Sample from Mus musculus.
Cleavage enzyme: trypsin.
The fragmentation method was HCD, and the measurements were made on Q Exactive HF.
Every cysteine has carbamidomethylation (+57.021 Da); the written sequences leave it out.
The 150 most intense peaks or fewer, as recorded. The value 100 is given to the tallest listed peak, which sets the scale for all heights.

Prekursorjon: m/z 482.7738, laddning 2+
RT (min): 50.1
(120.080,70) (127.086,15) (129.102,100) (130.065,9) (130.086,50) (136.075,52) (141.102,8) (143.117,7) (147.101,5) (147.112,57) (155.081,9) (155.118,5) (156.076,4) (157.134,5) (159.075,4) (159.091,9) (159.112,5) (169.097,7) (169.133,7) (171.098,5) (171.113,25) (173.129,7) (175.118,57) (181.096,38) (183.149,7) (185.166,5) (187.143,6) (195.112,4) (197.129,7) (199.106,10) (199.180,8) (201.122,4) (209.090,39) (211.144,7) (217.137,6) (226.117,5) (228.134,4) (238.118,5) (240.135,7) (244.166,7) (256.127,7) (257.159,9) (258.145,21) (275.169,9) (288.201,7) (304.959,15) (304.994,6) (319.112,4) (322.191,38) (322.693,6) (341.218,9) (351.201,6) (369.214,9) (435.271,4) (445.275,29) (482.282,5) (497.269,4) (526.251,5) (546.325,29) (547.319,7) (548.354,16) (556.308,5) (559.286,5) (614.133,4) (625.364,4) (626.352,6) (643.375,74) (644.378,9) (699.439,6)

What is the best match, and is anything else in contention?
[Gln->pyro-Glu]-QPLPTGLQK
Confidence: 99%

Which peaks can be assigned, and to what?
y1-H2O: 129.102
y1-NH3: 130.086
y1: 147.112
a2: 181.096
b2: 209.090
internal PTG-H2O: 238.118
internal PTG: 256.127
y2-H2O: 257.159
y2-NH3: 258.145
y2: 275.169
y6++: 322.191
y6++ 13C: 322.693
internal LPTG: 369.214
y4: 445.275
internal PTGLQ: 497.269
y5: 546.325
b6-H2O: 559.286
y6-H2O: 625.364
y6-NH3: 626.352
y6: 643.375
y6 13C: 644.378